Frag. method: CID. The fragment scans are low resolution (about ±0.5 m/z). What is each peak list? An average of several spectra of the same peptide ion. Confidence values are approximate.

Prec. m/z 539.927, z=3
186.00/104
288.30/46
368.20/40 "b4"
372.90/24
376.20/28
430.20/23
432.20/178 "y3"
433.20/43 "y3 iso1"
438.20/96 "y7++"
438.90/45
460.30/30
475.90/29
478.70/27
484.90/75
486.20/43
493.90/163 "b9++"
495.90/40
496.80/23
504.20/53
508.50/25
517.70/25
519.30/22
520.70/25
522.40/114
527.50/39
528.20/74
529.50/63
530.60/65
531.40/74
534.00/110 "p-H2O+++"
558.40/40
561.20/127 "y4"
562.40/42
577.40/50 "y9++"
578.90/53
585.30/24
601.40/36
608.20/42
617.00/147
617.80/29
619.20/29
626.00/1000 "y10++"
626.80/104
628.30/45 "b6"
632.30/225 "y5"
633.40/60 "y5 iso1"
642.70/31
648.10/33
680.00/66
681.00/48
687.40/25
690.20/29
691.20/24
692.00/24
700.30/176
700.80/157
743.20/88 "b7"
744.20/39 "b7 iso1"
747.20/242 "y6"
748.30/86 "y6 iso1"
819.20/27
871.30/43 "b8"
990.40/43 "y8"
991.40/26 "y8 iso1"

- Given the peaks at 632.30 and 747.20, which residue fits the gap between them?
  The two peaks differ by 114.90; this matches aspartate (D), residue mass 115.03.

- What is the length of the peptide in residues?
  14 residues.

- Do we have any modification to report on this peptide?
  Yes. Present: cyclisation to pyroglutamate on Q1.

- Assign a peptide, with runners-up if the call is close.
  Q[Gln->pyro-Glu]AGKPYDKDAEWAR (99%)

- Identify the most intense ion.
  m/z: 626.00 | Ion: y10++ | Description: the last 10 residues (PYDKDAEWAR), charge 2+

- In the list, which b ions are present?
  b4, b6, b7, b8 and b9.